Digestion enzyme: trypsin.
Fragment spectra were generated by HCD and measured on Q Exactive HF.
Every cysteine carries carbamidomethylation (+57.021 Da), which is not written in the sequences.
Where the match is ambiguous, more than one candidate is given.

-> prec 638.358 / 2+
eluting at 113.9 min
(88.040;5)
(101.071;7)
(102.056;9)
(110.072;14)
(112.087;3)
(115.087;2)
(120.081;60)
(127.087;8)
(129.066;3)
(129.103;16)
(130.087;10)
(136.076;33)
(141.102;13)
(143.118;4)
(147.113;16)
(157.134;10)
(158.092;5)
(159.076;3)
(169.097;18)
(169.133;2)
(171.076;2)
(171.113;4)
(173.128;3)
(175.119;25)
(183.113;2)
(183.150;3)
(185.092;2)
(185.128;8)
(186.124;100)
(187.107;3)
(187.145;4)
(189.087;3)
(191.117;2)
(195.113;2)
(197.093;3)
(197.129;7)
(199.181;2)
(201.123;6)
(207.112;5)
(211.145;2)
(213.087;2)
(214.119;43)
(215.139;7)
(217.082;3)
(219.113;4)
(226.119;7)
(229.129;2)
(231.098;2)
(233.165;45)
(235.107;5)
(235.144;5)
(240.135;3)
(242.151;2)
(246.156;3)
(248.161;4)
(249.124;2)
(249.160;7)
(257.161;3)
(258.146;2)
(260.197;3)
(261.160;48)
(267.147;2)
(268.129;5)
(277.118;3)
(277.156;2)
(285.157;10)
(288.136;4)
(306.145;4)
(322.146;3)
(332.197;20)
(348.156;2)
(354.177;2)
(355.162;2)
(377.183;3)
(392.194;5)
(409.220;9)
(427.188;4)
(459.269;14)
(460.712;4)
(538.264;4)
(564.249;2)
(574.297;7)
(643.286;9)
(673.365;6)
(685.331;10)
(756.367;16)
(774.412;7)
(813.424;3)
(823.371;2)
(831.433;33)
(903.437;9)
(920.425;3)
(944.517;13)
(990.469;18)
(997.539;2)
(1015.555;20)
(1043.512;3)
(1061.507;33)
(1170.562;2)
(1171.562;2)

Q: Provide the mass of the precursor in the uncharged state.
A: Result 1274.701 Da; calc: (m/z − 1.00728) × 2.

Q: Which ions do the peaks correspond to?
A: 175.119 y1 +R | 459.269 y4 +NAV | 574.297 y5 +D | 673.365 y6 +V | 774.412 y7 +T | 831.433 y8 +G | 944.517 y9 +L | 1015.555 y10 +A | 261.160 b2 +FL | 332.197 b3 +A | 158.092 y1-NH3 | 257.161 y2-NH3 | 813.424 y8-H2O | 997.539 y10-H2O | 233.165 a2 | 240.135 internal GTV-H2O | 242.151 internal ALG | 258.146 internal GTV | 88.040 immonium D | 112.087 immonium R-NH3 | 120.081 immonium F

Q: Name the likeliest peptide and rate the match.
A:
* FLALGTVDNAVR (prob. 99%)
Likely interfering peptide: NVASFAFEYAR [z=2] - 214.119 b2 | 246.156 y2 | 285.157 b3 | 409.220 y3 | 538.264 y4 | 685.331 y5 | 756.367 y6 | 903.437 y7 | 990.469 y8 | 1061.507 y9